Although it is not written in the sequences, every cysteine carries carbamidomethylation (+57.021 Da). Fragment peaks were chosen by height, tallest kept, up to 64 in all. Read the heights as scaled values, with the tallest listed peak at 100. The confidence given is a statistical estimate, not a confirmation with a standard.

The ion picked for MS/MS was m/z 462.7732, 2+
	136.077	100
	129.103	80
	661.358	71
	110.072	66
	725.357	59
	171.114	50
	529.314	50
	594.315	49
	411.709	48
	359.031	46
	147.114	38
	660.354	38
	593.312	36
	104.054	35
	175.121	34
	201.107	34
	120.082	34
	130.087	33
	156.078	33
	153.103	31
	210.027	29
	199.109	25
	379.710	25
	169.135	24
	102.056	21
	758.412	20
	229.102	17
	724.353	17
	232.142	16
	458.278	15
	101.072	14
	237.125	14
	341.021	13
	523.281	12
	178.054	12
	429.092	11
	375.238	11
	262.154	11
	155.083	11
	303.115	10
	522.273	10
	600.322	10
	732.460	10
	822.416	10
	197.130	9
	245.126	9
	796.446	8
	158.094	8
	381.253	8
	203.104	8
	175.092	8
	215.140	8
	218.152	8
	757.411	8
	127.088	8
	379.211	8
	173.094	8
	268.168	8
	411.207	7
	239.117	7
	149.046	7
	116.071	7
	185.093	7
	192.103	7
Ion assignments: 104.054 [M immonium], 110.072 [H immonium], 156.078 [y1], 303.115 [y2], 600.322 [y5], 796.446 [y7]
Candidates: {"KPVALLM(+15.99)H": "50%"}
Precursor neutral mass: 923.532 Da

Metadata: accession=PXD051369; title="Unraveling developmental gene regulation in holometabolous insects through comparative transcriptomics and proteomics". The sample was prepared from Bombyx mori. Conditions of this sample: material: whole animal; time: egg, freshly laid (white); stage: egg. Enzyme: trypsin. Instrument used: Orbitrap Exploris 480. Fragmentation used: HCD.